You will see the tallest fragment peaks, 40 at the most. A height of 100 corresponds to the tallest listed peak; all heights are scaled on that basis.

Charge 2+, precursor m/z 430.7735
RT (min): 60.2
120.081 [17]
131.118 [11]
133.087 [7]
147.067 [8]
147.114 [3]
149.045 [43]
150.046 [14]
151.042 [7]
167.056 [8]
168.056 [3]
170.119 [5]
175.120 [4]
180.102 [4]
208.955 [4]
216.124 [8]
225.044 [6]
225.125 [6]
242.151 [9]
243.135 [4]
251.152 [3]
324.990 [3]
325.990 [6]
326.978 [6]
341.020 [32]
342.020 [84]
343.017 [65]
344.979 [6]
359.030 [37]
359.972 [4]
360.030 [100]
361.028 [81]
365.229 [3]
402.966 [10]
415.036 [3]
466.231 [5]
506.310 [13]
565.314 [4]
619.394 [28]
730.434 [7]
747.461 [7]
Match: LQLAFLR, 90%
Modified residues: none
Chemical formula: C41H69N11O9
Theoretical neutral mass: 859.5280 Da
Error: +5.2 ppm
Backbone bonds with an ion: 4 of 6
Organism: Saccharomyces cerevisiae
Explained peaks:
120.081	immonium F
175.120	y1
225.125	b2-NH3
242.151	b2
506.310	y4
619.394	y5
730.434	y6-NH3
747.461	y6

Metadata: Organism: Saccharomyces cerevisiae. Sample conditions: material: mitochondria; genotype: wild type; method: Orbitrap Exploris 480, DDA positive mode. Digest: trypsin. Fragmentation was done with HCD.